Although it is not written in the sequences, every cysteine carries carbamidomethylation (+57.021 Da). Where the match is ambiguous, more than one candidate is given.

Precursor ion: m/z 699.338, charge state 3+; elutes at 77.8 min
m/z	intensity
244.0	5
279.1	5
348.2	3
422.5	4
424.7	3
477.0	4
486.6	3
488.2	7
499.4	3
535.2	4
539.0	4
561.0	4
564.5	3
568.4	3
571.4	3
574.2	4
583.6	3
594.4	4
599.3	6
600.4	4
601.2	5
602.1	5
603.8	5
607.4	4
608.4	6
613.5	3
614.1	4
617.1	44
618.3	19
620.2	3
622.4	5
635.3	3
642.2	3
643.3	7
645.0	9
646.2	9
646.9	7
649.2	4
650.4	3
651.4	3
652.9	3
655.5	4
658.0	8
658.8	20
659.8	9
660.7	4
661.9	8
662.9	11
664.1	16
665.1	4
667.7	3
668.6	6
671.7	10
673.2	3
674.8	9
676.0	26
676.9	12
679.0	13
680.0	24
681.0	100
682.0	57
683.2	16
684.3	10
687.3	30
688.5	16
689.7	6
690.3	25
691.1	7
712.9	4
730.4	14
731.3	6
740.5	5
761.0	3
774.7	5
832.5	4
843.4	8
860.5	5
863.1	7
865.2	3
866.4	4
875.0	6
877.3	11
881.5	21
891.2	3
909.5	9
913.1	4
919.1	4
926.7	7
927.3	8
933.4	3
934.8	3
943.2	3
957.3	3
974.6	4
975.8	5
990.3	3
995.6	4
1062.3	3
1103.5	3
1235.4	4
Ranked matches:
* MFVDELGASESSLLNCVPK: very strong, 99%
Modifications: only the fixed ones
Molecular formula: C90H146N22O31S2
Explained intensity: 27%
Cleavages seen: 6 of 18
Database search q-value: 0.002
Observed mass: 2094.992 Da
Peak labels: 244.0 -> y2; 279.1 -> b2; 617.1 -> y5 or y11++; 618.3 -> b12-H2O++; 674.8 -> b13-H2O++; 681.0 -> y13++; 730.4 -> y6; 731.3 -> y6 isotope; 843.4 -> y7; 877.3 -> b16++; 909.5 -> y17++; 927.3 -> b17++

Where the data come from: The proteins were cleaved with trypsin. Fragmentation = CID. Fragment m/z values are accurate only to about 0.5.